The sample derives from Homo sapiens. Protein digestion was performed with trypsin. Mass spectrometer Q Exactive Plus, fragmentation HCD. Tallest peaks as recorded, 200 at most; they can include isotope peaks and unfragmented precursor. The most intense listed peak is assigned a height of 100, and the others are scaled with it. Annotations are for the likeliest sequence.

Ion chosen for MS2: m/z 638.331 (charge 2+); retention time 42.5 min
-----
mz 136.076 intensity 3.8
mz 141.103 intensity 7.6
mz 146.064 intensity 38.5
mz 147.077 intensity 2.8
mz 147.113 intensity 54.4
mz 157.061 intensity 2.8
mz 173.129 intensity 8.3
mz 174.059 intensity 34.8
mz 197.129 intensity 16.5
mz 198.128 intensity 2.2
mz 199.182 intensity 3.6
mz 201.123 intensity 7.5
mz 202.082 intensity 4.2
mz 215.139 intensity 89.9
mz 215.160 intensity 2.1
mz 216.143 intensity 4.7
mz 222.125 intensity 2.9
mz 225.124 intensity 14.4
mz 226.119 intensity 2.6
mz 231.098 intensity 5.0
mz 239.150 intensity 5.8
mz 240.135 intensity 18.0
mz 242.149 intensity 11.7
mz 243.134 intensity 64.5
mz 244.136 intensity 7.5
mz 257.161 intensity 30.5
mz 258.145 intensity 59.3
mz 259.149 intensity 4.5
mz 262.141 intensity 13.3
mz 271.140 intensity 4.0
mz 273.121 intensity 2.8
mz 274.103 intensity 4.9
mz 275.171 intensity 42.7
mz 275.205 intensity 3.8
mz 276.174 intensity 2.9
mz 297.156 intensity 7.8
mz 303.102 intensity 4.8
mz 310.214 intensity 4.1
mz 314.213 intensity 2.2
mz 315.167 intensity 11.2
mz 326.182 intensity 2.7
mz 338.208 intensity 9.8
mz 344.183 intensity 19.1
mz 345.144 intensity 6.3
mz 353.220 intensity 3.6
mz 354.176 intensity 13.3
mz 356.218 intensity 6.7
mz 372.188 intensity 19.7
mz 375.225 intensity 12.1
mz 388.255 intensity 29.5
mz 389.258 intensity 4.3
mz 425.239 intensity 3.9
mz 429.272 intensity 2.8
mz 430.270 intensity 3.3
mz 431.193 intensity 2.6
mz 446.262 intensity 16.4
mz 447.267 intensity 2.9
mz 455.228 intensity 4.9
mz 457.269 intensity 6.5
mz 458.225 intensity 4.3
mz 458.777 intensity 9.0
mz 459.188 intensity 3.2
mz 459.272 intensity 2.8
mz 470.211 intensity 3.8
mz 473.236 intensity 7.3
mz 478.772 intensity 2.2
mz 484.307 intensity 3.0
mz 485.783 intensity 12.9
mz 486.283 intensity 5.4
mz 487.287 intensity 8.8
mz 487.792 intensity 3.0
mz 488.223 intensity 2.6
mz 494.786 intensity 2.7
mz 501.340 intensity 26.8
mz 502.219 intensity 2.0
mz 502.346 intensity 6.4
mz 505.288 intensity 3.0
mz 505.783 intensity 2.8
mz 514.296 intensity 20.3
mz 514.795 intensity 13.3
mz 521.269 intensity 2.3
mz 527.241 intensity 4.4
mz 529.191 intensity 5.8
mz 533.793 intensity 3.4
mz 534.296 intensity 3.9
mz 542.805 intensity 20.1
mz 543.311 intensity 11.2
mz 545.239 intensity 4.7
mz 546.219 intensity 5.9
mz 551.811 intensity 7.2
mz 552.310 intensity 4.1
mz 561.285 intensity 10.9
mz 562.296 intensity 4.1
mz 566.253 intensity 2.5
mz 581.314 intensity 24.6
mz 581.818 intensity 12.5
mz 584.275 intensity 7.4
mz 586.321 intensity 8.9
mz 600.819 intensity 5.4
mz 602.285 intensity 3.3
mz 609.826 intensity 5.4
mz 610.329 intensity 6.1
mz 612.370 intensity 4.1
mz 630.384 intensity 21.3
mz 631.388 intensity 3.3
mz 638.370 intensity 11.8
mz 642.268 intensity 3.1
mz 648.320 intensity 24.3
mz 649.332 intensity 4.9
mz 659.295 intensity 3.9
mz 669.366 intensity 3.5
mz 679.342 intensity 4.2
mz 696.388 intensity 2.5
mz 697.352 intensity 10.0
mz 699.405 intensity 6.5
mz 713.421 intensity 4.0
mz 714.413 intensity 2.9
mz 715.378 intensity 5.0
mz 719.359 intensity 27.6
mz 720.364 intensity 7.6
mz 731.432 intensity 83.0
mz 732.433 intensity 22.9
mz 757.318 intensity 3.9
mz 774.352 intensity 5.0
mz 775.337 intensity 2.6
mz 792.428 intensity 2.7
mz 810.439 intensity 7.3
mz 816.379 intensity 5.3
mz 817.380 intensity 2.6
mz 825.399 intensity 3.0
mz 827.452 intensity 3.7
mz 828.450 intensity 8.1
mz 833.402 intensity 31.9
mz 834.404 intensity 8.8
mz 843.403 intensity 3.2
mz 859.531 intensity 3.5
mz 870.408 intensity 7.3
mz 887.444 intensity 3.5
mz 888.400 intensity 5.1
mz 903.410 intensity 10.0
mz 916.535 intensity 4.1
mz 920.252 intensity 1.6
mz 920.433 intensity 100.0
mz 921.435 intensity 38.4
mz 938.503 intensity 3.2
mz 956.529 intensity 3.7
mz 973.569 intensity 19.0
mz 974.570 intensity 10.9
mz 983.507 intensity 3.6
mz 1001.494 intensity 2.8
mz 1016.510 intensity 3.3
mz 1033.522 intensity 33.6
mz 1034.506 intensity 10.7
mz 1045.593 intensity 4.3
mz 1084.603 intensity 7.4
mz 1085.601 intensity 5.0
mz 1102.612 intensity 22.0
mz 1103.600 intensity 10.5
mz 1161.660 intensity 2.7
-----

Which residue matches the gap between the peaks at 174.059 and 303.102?
The gap equals 129.043 and corresponds to glutamate (E), which has a residue mass of 129.043.

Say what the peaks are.
147.113 y1 +K; 275.171 y2 +Q; 388.255 y3 +I; 501.340 y4 +L; 630.384 y5 +E; 731.432 y6 +T; 973.569 y7 +K[+114.0429]; 487.287 y7 2+; 1102.612 y8 +E; 551.811 y8 2+; 174.059 b1 +[+42.0106]-M; 303.102 b2 +E; 545.239 b3 +K[+114.0429]; 775.337 b5 +TE; 1001.494 b7 +LI; 257.161 y2-H2O; 258.145 y2-NH3; 612.370 y5-H2O; 713.421 y6-H2O; 478.772 y7-NH3 2+; 1084.603 y8-H2O; 542.805 y8-H2O 2+; 757.318 b5-H2O; 870.408 b6-H2O; 146.064 a1; 338.208 internal-ELI-H2O; 344.183 internal-TEL; 356.218 internal-ELI; 455.228 internal-EK[+114.0429]T-H2O; 457.269 internal-TELI; 473.236 internal-EK[+114.0429]T; 586.321 internal-K[+114.0429]TEL; 259.149 y2-NH3 13C; 276.174 y2 13C; 389.258 y3 13C; 487.792 y7 2+ 13C; 502.346 y4 13C; 543.311 y8-H2O 2+ 13C; 552.310 y8 2+ 13C; 631.388 y5 13C; 732.433 y6 13C; 974.570 y7 13C; 1085.601 y8-H2O 13C

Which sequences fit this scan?
[+42.0106]-MEK[+114.0429]TELIQK, 99%

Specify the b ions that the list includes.
b1, b2, b3, b5 and b7.

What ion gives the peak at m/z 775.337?
The annotation at m/z 775.337 is b5, which stands for the first 5 residues (MEKTE), charge 1+.